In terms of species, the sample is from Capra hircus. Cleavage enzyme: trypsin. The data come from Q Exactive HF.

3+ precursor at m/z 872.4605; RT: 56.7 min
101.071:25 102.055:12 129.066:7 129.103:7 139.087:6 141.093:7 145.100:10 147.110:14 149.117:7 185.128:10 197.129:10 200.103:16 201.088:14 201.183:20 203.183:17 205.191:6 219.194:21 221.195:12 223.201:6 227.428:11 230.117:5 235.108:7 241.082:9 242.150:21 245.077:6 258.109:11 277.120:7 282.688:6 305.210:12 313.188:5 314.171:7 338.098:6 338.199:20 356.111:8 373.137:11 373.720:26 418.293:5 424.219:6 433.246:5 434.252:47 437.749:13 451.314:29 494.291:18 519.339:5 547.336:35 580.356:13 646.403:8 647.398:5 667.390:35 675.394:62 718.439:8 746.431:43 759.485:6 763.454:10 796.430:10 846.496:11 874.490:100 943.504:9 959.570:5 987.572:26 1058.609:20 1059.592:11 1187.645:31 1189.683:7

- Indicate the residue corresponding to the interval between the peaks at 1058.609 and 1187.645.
  The gap is 129.036, which matches glutamate (E), residue mass 129.043.

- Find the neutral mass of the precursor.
  (m/z − 1.00728) × 3 = 2614.360 Da.

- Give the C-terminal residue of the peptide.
  Lysine [K].

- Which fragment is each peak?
  451.314 -> y1 | 580.356 -> y2 | 667.390 -> y3 | 796.430 -> y4 | 943.504 -> y5 | 434.252 -> b1 | 547.336 -> b2 | 675.394 -> b3 | 746.431 -> b4 | 874.490 -> b5 | 987.572 -> b6 | 1058.609 -> b7 | 1187.645 -> b8 | 519.339 -> a2 | 647.398 -> a3 | 718.439 -> a4 | 846.496 -> a5 | 185.128 -> internal-IA | 200.103 -> internal-QA | 201.088 -> internal-AE | 242.150 -> internal-LQ | 245.077 -> internal-ED | 258.109 -> internal-QE | 314.171 -> internal-IAE | 101.071 -> Q immonium | 102.055 -> E immonium | 305.210 -> tag ion

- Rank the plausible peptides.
  (+304.21)-ELQAQIAELQEDFESEK(+304.21) (99%)

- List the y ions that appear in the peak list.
  y1, y2, y3, y4 and y5.

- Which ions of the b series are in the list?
  b1, b2, b3, b4, b5, b6, b7 and b8.